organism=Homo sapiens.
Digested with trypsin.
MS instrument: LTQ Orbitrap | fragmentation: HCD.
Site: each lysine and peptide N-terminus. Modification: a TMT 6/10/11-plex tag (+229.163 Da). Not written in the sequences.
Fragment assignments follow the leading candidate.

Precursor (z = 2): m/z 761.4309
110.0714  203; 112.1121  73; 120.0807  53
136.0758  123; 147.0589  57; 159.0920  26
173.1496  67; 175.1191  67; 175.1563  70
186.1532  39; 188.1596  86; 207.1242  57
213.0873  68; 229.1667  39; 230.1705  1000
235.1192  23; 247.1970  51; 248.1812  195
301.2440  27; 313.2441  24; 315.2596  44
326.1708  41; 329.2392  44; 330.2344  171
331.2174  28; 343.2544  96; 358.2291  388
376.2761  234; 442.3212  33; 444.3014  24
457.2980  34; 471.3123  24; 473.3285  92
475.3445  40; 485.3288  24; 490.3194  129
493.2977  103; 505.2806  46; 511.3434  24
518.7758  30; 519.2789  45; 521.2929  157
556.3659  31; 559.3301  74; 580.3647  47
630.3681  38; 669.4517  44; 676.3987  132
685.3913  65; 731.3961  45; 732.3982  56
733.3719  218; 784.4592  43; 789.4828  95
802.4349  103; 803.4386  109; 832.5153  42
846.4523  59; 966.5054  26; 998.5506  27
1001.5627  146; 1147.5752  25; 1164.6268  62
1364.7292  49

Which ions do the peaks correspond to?
376.2761 is y1, 490.3194 is y2, 676.3987 is y3, 789.4828 is y4, 1001.5627 is y6, 1164.6268 is y7, 358.2291 is b1, 521.2929 is b2, 733.3719 is b4, 846.4523 is b5, 330.2344 is a1, 493.2977 is a2, 326.1708 is internal PDI, 136.0758 is imm Y, 159.0920 is imm W, 230.1705 is tag ion

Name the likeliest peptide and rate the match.
1. QYPDIWNK | 0.99

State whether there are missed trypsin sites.
Zero.

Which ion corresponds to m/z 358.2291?
The identity of the m/z 358.2291 peak is b1: the first residue (Q), charge 1+.

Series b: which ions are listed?
b1, b2, b4 and b5.